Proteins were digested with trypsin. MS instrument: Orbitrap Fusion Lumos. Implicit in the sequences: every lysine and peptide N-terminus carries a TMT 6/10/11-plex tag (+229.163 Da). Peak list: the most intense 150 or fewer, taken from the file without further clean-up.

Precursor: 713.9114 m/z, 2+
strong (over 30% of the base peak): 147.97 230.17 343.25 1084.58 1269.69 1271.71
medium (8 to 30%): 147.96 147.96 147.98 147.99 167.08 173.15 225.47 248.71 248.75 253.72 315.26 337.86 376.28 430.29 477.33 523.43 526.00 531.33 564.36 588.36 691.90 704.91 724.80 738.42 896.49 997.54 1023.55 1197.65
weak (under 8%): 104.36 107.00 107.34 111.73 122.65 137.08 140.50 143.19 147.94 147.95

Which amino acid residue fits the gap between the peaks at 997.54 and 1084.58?
A difference of 87.04 is observed; it matches serine (S), residue mass 87.03.

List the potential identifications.
  ISTGTSSSTK (confidence 99%)

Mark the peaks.
y1: 376.28
y2: 477.33
y3: 564.36
y5: 738.42
y7: 896.49
y8: 997.54
y9: 1084.58
b1: 343.25
b2: 430.29
b3: 531.33
b4: 588.36
a1: 315.26
p-H2O 2+: 704.91
whole tag: 230.17

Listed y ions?
y1, y2, y3, y5, y7, y8 and y9.

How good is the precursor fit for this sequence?
The error is +0.1 ppm relative to the theoretical m/z of 713.9113.

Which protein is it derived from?
Cytospin-A (SPECC1L, Q2KNA0), residues 100 to 109 (other genes whose proteins hold it: 1).